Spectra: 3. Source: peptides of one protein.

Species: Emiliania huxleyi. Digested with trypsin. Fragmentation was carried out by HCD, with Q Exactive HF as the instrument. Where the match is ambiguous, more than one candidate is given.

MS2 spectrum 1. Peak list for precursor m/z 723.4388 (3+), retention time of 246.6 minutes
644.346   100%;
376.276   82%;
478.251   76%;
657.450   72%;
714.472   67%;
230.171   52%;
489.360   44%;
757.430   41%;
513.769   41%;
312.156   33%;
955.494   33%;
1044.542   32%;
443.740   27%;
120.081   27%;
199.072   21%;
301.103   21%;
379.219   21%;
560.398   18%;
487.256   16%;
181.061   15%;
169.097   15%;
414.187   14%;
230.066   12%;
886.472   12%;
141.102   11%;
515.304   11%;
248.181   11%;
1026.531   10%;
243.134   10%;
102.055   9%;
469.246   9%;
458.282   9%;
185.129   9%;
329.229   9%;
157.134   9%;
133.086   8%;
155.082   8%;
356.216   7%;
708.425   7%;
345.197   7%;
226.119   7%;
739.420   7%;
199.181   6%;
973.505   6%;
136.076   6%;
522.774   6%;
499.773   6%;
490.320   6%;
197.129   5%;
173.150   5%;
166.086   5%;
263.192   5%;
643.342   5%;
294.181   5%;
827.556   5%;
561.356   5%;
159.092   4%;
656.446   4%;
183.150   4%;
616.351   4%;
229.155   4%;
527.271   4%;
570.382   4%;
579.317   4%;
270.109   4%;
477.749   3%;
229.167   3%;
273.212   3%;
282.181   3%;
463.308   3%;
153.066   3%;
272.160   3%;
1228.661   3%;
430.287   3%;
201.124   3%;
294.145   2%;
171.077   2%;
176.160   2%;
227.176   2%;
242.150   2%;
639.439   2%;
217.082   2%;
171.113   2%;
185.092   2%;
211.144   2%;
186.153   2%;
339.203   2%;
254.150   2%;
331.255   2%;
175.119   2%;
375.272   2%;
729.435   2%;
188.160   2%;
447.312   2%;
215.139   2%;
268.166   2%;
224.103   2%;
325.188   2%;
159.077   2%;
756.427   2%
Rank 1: (tmt)-DLGELESALALLGPALK(tmt) (confidence 0.99)
Marked peaks:
y1+ 376.276
y2+ 489.360
y3+ 560.398
y4+ 657.450
y4++ 329.229
y5+ 714.472
y6+ 827.556
b1+ 345.197
b2+ 458.282
b3+ 515.304
b4+ 644.346
b5+ 757.430
b6+ 886.472
b7+ 973.505
b8+ 1044.542
b10+ 1228.661
y4-H2O+ 639.439
b5-H2O+ 739.420
b7-H2O+ 955.494
b8-H2O+ 1026.531
a2+ 430.287
a4+ 616.351
a5+ 729.435
internal PA-CO 141.102
internal GP 155.082
internal AL-CO 157.134
internal SA 159.077
internal PA 169.097
internal LG 171.113
internal AL 185.129
internal ES-H2O 199.072
internal LL-CO 199.181
internal EL-CO 215.139
internal ES 217.082
internal GPA 226.119
internal LL 227.176
internal EL 243.134
internal SAL-H2O 254.150
internal LGP 268.166
internal SAL 272.160
internal PAL 282.181
internal LGPA 339.203
imm. E 102.055
tag ion 230.171

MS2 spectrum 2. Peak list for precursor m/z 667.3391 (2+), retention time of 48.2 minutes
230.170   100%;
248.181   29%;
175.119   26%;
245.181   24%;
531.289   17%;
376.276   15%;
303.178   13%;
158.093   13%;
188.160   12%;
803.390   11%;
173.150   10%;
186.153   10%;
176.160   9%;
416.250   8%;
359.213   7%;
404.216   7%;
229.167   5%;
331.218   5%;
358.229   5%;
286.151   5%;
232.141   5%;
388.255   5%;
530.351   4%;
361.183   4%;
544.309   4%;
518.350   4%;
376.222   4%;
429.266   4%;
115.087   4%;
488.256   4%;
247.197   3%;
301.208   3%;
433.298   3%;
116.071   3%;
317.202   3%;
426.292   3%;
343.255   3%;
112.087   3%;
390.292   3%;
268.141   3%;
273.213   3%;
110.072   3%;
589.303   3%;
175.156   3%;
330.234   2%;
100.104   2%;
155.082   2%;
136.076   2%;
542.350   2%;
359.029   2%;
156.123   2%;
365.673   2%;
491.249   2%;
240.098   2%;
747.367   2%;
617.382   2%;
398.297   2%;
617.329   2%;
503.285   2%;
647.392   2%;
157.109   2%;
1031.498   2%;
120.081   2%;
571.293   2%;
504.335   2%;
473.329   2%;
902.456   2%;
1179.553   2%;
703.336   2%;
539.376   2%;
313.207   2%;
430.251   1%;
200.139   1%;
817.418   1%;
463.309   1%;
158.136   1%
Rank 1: (tmt)-WQSGDVEGAR (confidence 0.99)
Marked peaks:
y1+ 175.119
y3+ 303.178
y5+ 531.289
y7+ 703.336
b1+ 416.250
b2+ 544.309
b5+ 803.390
b6+ 902.456
b7+ 1031.498
y1-H2O+ 157.109
y1-NH3+ 158.093
y3-NH3+ 286.151
a1+ 388.255
imm. R-NH3 112.087
tag ion 230.170

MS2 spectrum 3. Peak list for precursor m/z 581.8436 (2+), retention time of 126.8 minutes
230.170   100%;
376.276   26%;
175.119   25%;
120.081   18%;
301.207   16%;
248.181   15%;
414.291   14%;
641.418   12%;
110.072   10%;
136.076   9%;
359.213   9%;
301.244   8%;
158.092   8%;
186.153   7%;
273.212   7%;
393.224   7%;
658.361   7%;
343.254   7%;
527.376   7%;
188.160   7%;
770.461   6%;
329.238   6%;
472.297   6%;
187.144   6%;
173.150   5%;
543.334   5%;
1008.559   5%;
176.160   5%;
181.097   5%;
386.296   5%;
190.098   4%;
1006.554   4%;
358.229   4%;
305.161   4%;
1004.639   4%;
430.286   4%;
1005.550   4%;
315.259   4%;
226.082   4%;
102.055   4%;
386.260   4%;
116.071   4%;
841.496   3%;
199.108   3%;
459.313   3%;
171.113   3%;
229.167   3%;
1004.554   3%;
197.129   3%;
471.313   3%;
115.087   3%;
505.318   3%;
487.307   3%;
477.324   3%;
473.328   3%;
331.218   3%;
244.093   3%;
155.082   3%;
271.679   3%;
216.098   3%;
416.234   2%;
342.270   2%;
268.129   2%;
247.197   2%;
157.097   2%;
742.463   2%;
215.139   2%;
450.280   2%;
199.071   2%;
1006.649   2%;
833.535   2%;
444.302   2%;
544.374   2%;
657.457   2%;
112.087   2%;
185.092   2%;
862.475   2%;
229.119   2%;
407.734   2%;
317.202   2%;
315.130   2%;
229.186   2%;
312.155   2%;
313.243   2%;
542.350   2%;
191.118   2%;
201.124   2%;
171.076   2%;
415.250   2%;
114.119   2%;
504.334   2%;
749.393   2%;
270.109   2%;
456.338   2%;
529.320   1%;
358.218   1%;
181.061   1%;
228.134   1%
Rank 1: (tmt)-AILNEAFR (confidence 0.99)
Marked peaks:
y1+ 175.119
y3+ 393.224
y6+ 749.393
y7+ 862.475
b1+ 301.207
b2+ 414.291
b3+ 527.376
b4+ 641.418
b5+ 770.461
b6+ 841.496
y1-NH3+ 158.092
y2-NH3+ 305.161
a1+ 273.212
a2+ 386.296
a5+ 742.463
internal NEA 315.130
imm. E 102.055
imm. R-NH3 112.087
imm. F 120.081
tag ion 230.170

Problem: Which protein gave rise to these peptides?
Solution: PRP1 splicing factor N-terminal domain-containing protein (EMIHUDRAFT_419034, R1E6U8).

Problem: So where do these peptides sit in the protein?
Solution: WQSGDVEGAR (596-605), AILNEAFR (606-613), DLGELESALALLGPALK (664-680).

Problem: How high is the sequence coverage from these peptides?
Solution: The protein has 940 residues and they cover 35 of them (4%).